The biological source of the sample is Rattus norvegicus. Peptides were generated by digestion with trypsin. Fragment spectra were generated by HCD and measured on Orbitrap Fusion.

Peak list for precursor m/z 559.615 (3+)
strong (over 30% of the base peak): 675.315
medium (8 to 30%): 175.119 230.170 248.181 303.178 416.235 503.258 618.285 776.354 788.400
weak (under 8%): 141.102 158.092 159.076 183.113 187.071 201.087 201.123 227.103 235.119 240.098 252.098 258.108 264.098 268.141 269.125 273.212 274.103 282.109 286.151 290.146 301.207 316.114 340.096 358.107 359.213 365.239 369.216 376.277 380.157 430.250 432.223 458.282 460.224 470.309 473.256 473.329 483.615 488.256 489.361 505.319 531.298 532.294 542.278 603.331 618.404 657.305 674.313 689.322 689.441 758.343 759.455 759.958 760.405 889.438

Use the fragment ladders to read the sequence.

Precursor record: m/z 559.615 | charge 3+ | neutral mass 1675.823 Da.

y series from the C-terminal end, starting value H2O + H+ (19.018):
y1 175.119: +156.101 = R
y2 303.178: +128.059 = Q
y3 432.223: +129.045 = E
y4 503.258: +71.035 = A
y5 618.285: +115.027 = D
y6 689.322: +71.037 = A
y7 776.354: +87.032 = S
y8 889.438: +113.084 = L/I
Beyond the last y ion, up to the whole peptide (MH+): 787.39 = unidentified residues

The b series goes from the N-terminus, and its starting value is a proton (1.007):
b1 301.207: +300.200 = A with the terminal +229.16
b2 416.235: +115.028 = D
b3 473.256: +57.021 = G
b5 675.315: +202.059 = a gap (could be A + M, or D + S, in either order)
b6 788.400: +113.085 = L/I

Putting the steps together: (tmt)-ADG[gap 202.059]LLSADAEQR. This is not a full sequence. Leu and Ile weigh the same, so both are written L.

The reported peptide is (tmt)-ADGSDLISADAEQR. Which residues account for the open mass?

202.059: SD, 202.059 by calculation
The peptide's calculated mass is 1675.822 Da.

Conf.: secure, 99%
Assignments: 158.092 = y1-NH3 | 159.076 = internal SA | 175.119 = y1 | 183.113 = internal IS-H2O | 187.071 = internal AD | 201.087 = internal AE | 201.123 = internal IS | 230.170 = cleaved tag | 240.098 = internal EQ-H2O | 258.108 = internal EQ | 273.212 = a1 | 274.103 = internal SAD | 286.151 = y2-NH3 | 301.207 = b1 | 303.178 = y2 | 316.114 = internal DAE | 416.235 = b2 | 432.223 = y3 | 473.256 = b3 | 503.258 = y4 | 542.278 = b4-H2O | 618.285 = y5 | 657.305 = b5-H2O | 675.315 = b5 | 689.322 = y6 | 758.343 = y7-H2O | 760.405 = a6 | 776.354 = y7 | 788.400 = b6 | 889.438 = y8